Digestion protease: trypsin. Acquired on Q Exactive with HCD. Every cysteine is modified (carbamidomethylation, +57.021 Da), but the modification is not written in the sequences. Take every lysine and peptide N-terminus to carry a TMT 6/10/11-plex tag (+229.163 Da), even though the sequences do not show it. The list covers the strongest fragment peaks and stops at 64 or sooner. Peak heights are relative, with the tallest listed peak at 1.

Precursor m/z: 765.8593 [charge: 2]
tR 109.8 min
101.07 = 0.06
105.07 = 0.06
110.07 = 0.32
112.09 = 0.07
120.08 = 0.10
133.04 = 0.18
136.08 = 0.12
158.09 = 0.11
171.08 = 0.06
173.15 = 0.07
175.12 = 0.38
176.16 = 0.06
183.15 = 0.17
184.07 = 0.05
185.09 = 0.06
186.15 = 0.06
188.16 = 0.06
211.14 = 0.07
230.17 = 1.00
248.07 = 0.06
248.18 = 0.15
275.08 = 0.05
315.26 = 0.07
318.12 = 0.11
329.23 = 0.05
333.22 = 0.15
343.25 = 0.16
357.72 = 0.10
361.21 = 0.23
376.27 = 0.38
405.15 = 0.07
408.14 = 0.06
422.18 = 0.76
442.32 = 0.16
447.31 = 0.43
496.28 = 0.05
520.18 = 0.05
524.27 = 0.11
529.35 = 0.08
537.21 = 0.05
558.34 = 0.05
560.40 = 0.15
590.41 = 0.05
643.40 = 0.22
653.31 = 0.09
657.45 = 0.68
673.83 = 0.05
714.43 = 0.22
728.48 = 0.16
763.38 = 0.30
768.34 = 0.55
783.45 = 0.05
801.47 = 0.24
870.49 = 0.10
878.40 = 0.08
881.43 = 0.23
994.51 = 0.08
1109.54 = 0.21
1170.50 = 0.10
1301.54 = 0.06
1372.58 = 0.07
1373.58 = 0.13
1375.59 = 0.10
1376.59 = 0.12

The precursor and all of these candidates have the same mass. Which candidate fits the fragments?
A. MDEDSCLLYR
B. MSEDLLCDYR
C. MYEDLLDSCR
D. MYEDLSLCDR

Which one? C, MYEDLLDSCR.

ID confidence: near certain
Fragment matches: 112.09: imm(R-17), 133.04: imm(C(cam)), 136.08: imm(Y), 158.09: y1-17, 175.12: y1, 230.17: tag ion, 318.12: y2-17, 333.22: a1, 361.21: b1, 405.15: y3-17, 408.14: internal YED, 422.18: y3, 496.28: a2, 520.18: y4-17, 524.27: b2, 537.21: y4, 653.31: b3, 763.38: y6, 768.34: b4, 878.40: y7, 881.43: b5, 994.51: b6, 1109.54: b7, 1170.50: y9
Probably co-isolated: IVSNASCTTNCLSPLAK/3 at m/z 765.41, with 376.27: y1, 442.32: b2, 447.31: y2, 529.35: b3, 560.40: y3, 643.40: b4, 657.45: y4, 714.43: b5, 801.47: b6